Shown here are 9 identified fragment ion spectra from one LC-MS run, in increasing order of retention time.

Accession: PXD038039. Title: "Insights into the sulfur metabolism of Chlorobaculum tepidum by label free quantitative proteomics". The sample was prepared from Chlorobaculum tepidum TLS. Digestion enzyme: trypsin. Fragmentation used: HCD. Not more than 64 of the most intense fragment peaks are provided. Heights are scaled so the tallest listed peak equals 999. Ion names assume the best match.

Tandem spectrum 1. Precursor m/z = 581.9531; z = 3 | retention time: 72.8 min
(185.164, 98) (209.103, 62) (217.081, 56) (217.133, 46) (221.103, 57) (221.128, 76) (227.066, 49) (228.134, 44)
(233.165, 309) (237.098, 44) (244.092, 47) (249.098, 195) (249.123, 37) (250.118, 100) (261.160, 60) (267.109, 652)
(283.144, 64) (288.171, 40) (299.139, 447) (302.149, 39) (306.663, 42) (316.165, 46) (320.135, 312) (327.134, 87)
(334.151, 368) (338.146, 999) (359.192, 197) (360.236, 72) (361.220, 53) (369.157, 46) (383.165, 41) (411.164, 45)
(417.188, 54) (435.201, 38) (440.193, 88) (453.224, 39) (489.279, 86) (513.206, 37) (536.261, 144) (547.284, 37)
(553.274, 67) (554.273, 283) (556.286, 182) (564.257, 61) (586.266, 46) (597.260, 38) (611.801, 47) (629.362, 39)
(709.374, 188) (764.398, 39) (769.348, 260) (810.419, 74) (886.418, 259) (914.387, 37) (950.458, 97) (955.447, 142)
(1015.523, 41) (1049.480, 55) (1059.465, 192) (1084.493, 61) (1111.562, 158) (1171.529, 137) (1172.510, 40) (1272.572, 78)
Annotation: 233.165 (a2), 769.348 (b7-H2O), 709.374 (y6), 556.286 (y10++), 1111.562 (y10), 810.419 (y7), 360.236 (y3), 261.160 (b2), 611.801 (y11-NH3++), 306.663 (y5++), 547.284 (y10-H2O++)
Leading candidate: FIEDQPGFTPHDGRK
Chance of being right: 0.90
Calculated mass: 1742.8376 Da; Share of listed intensity explained: 18%; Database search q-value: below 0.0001; Species: Chlorobaculum tepidum; Observed mass: 1742.837 Da
Further peaks fit a co-eluting peptide: YYFTSESVSEGHPDK (3+), giving 327.134 (b2), 359.192 (y3), 553.274 (y5), 955.447 (y9), 1084.493 (y10), 1171.529 (y11), 1272.572 (y12)

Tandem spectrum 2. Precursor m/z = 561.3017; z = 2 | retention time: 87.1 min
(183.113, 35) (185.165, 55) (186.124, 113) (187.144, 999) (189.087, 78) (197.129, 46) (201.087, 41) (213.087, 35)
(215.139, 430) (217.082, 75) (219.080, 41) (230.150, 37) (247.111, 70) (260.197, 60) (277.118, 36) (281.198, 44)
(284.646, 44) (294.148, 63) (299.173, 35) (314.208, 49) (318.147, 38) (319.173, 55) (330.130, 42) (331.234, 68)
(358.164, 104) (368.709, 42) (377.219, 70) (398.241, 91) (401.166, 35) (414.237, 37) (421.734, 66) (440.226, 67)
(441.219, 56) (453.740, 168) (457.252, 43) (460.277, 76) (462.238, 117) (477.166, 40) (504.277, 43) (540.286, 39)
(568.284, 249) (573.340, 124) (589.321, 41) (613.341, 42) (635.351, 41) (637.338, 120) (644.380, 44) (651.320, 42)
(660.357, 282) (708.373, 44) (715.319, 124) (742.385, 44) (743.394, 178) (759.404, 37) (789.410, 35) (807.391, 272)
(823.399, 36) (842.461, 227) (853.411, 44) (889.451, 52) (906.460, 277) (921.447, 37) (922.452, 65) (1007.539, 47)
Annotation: 187.144 (a2), 215.139 (b2), 660.357 (y6), 906.460 (y8), 807.391 (y7), 842.461 (y8-CH4SO), 743.394 (y7-CH4SO), 460.277 (y4), 247.111 (internal VM(+15.99)), 331.234 (y3), 260.197 (y2), 314.208 (b3), 197.129 (b2-H2O), 330.130 (internal AEE), 219.080 (internal M(+15.99)A), 589.321 (y5), 201.087 (internal AE), 477.166 (internal M(+15.99)AEE), 318.147 (internal VM(+15.99)A), 401.166 (internal AEEA)
Leading candidate: TLVM(+15.99)AEEALK with an M+1 precursor
Chance of being right: 0.90
Calculated mass: 1119.5846 Da; Share of listed intensity explained: 54%; Observed mass: 1120.589 Da (M+1 peak)

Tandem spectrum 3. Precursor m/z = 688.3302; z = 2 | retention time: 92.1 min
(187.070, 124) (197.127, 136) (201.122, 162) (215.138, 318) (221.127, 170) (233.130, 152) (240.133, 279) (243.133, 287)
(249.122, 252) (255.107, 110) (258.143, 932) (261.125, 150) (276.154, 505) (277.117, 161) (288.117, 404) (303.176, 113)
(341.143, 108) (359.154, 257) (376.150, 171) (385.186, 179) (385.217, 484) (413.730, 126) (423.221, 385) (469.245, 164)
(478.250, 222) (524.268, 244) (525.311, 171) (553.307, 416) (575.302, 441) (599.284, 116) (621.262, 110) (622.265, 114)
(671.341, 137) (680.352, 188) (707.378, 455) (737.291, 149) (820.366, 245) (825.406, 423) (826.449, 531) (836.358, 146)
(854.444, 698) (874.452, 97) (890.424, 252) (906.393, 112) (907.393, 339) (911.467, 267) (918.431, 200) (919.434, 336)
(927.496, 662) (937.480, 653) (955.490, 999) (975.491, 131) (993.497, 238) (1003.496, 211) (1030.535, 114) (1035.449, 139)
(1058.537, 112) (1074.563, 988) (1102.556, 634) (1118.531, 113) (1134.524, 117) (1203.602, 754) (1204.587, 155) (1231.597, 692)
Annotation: 288.117 (b3), 359.154 (b4), 918.431 (y8), 261.125 (y2-NH3), 599.284 (y5), 341.143 (b4-H2O)
Leading candidate: TADAVVGYTGYMK
Chance of being right: 0.90
Calculated mass: 1374.6490 Da; Share of listed intensity explained: 6%; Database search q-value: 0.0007; Species: Chlorobaculum tepidum; Observed mass: 1374.646 Da

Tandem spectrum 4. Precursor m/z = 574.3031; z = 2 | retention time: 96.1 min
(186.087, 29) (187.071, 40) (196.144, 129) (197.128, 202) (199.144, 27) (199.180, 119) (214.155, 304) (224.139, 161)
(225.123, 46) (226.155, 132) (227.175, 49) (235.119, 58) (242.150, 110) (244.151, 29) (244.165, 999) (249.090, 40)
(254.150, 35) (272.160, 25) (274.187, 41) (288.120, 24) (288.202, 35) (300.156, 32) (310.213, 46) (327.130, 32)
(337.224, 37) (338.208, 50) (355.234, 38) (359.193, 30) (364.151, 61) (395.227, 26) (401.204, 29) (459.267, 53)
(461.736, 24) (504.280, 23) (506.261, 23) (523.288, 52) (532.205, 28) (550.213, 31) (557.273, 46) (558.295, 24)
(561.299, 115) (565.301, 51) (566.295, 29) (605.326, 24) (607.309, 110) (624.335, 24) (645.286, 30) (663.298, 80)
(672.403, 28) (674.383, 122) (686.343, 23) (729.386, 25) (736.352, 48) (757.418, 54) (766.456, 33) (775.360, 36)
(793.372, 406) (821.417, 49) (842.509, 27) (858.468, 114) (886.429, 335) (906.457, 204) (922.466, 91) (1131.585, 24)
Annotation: 244.165 (y2), 793.372 (y7), 886.429 (b8-H2O), 214.155 (a2), 906.457 (y8), 224.139 (b2-H2O), 226.155 (y2-H2O), 242.150 (b2), 607.309 (y5), 364.151 (internal TFD), 523.288 (b5-H2O), 565.301 (parent-H2O++), 338.208 (b3-NH3), 736.352 (y6), 225.123 (b2-NH3), 187.071 (internal GE), 355.234 (b3), 337.224 (b3-H2O), 775.360 (y7-H2O), 300.156 (internal IGE), 359.193 (y3), 401.204 (internal IGET), 395.227 (b4-NH3), 624.335 (b6-H2O), 288.120 (internal GET), 506.261 (y4)
Leading candidate: QLIGETFDPK
Chance of being right: 0.99
Calculated mass: 1146.5921 Da; Share of listed intensity explained: 63%; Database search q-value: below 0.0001; Species: Chlorobaculum tepidum; Observed mass: 1146.592 Da
Further peaks fit a co-eluting peptide: LLTM(+15.99)LGTEVR (2+), giving 227.175 (b2), 274.187 (y2), 504.280 (y4), 561.299 (y5), 674.383 (y6), 821.417 (y7), 922.466 (y8)

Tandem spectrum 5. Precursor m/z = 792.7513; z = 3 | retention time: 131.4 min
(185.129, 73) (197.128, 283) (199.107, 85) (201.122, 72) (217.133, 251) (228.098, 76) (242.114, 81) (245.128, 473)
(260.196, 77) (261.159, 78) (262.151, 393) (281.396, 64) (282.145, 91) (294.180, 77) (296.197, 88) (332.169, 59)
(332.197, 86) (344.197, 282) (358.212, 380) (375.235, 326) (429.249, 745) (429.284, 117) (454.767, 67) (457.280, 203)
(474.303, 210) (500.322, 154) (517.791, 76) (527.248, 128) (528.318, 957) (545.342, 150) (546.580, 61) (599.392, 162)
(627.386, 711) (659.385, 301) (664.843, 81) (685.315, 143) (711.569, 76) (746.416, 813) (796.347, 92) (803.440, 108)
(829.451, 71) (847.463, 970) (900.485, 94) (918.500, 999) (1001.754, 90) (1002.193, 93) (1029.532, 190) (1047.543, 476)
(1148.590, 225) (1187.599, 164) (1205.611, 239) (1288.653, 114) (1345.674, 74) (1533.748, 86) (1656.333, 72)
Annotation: 918.500 (y9), 847.463 (y8), 528.318 (b5), 746.416 (y7), 429.249 (internal PFIA), 627.386 (b6), 1047.543 (y10), 245.128 (internal PF), 262.151 (y2), 358.212 (y3-NH3), 375.235 (y3), 659.385 (y6), 197.128 (b2), 344.197 (b3), 217.133 (internal PF-CO), 1205.611 (y12), 1148.590 (y11), 474.303 (y4), 457.280 (b4), 1029.532 (y10-H2O), 1187.599 (y12-H2O), 599.392 (a6), 500.322 (a5), 545.342 (y5), 429.284 (a4), 1288.653 (y13-H2O), 900.485 (y9-H2O), 1533.748 (y16-H2O), 332.197 (internal FIA), 199.107 (internal PT), 261.159 (internal FI), 1345.674 (y14-H2O), 185.129 (internal IA), 201.122 (internal IS), 829.451 (y8-H2O)
Leading candidate: VPFIAVPTTSGTGTEATSNAVISR
Chance of being right: 0.99
Calculated mass: 2375.2333 Da; Share of listed intensity explained: 87%; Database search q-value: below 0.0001; Species: Chlorobaculum tepidum; Observed mass: 2375.232 Da

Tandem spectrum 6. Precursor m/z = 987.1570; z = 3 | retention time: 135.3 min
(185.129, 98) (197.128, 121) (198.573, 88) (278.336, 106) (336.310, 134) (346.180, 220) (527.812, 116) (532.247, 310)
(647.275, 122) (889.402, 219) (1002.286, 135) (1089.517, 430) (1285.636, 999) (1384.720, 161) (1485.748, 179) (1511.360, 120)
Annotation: 1285.636 (y11), 1089.517 (y9), 532.247 (y4), 346.180 (b3), 889.402 (y7), 1485.748 (y13), 647.275 (y5), 197.128 (internal VP)
Leading candidate: VVM(+15.99)LSAEDEENKITVPVSIELDENNR
Chance of being right: 0.90
Calculated mass: 2958.4492 Da; Share of listed intensity explained: 73%; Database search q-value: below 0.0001; Species: Chlorobaculum tepidum; Observed mass: 2958.449 Da

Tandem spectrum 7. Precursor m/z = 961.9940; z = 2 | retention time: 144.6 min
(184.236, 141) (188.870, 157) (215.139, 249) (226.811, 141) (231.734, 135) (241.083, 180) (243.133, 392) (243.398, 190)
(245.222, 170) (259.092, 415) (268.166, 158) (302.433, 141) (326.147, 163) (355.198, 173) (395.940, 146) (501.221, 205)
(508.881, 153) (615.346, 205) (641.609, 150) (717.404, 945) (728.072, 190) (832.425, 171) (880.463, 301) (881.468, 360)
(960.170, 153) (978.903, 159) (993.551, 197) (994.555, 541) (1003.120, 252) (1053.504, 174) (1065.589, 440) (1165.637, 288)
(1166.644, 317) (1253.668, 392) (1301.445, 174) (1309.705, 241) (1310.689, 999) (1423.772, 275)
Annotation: 717.404 (y7), 243.133 (b2), 1166.644 (y11 13C), 880.463 (y8), 1165.637 (y11), 215.139 (a2), 1309.705 (y13), 501.221 (b4), 993.551 (y9), 832.425 (y16-NH3++), 268.166 (internal PGI)
Leading candidate: IEEELGSTALYPGIGAFR
Chance of being right: 0.90
Calculated mass: 1921.9785 Da; Share of listed intensity explained: 34%; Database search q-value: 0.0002; Species: Chlorobaculum tepidum; Observed mass: 1921.973 Da

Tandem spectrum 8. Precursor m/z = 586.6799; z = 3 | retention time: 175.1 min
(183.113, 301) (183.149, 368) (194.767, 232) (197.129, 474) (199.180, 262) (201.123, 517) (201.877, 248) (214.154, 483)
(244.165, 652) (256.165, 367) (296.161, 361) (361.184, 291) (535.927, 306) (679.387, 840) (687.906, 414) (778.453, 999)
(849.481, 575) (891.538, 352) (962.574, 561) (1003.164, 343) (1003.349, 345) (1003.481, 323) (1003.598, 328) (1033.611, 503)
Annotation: 778.453 (y7), 679.387 (y6), 849.481 (b9-H2O), 962.574 (y9), 1033.611 (y10), 214.154 (a2), 687.906 (y13++), 256.165 (internal IAA), 296.161 (b3-NH3), 891.538 (y8)
Leading candidate: QIAALDIAALVAGTKFR
Chance of being right: 0.90
Calculated mass: 1757.0200 Da; Share of listed intensity explained: 52%; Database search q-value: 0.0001; Species: Chlorobaculum tepidum; Observed mass: 1757.018 Da

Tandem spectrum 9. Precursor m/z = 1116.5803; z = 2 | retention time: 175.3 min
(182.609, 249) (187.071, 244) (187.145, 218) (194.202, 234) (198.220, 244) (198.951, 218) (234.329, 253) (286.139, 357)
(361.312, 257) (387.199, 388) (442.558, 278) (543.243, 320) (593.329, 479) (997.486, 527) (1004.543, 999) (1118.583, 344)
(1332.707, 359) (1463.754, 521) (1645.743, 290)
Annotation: 1004.543 (y9), 1463.754 (y13), 593.329 (y5), 1332.707 (y12), 286.139 (b3), 1118.583 (y10), 187.071 (internal GE)
Leading candidate: LDGEVAALMLTNPNTVGIFEK
Chance of being right: 0.90
Calculated mass: 2231.1508 Da; Share of listed intensity explained: 49%; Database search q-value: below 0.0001; Species: Chlorobaculum tepidum; Observed mass: 2231.146 Da